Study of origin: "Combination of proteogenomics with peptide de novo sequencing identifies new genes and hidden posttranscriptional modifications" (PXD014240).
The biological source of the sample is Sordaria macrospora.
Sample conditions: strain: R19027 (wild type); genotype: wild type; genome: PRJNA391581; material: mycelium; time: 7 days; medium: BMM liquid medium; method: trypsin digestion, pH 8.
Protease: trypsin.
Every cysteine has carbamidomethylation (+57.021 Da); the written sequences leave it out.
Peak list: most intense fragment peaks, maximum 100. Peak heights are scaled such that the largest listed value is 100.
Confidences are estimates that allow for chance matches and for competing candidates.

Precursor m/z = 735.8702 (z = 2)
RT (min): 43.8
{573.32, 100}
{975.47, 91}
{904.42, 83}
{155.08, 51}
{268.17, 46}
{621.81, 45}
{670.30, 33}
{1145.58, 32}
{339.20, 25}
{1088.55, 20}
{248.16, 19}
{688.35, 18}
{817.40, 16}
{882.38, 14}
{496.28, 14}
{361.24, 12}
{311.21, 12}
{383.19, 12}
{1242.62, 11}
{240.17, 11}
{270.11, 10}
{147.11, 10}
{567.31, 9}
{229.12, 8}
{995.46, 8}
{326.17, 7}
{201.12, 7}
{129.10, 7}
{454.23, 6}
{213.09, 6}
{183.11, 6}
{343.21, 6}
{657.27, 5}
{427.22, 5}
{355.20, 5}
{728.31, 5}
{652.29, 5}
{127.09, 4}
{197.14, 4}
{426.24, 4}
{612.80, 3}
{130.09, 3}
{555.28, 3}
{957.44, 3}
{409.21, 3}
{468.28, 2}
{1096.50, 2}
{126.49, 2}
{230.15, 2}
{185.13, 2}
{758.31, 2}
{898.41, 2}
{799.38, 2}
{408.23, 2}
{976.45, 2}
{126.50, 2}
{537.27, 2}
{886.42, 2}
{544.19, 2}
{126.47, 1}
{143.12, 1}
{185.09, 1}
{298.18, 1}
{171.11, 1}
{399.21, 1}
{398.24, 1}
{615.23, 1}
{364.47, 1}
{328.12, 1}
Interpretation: LDPGLASEDPDITK
How sure: confident
Modified residues: none
Mass error: +0.6 ppm
Share of listed intensity explained: 85%
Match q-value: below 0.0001
Source protein: Pre-mRNA-splicing factor PRP46 (SMACR_00484, A0A8S9A0X0)
Protein positions: 56-69
Order not shown by the fragments: L1-D2
Marked peaks:
147.11 → y1
248.16 → y2
361.24 → y3
573.32 → y5
688.35 → y6
817.40 → y7
409.21 → y7^2
904.42 → y8
975.47 → y9
1088.55 → y10
1145.58 → y11
1242.62 → y12
621.81 → y12^2
229.12 → b2
326.17 → b3
383.19 → b4
496.28 → b5
567.31 → b6
898.41 → b9
995.46 → b10
129.10 → y1-H2O
130.09 → y1-NH3
230.15 → y2-H2O
799.38 → y7-H2O
886.42 → y8-H2O
957.44 → y9-H2O
612.80 → y12-H2O^2
201.12 → a2
298.18 → a3
355.20 → a4
468.28 → a5
127.09 → internal-PG-CO
143.12 → internal-GL-CO
155.08 → internal-PG
171.11 → internal-GL
185.09 → internal-DP-CO
185.13 → internal-LA
213.09 → internal-DP
268.17 → internal-PGL
270.11 → internal-DPG
328.12 → internal-DPD
339.20 → internal-PGLA
426.24 → internal-PGLAS
427.22 → internal-PDIT